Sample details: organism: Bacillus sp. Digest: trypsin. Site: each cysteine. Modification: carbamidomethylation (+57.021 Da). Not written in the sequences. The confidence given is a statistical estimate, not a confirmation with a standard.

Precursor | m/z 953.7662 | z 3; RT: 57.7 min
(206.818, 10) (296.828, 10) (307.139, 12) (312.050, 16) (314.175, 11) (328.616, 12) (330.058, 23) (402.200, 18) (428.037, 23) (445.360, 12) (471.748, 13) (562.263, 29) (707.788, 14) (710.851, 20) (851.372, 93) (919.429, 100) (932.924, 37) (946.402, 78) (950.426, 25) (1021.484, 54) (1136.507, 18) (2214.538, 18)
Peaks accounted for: y4-NH3 = 402.20; y8 = 851.37; y9 = 950.43; y10 = 1021.48; y11 = 1136.51
Peptide candidates:
1. MKDTEGNVTDIAYDGLDAVSETDQSGK (prob. 60%)
2. another sequence or form (prob. 40%)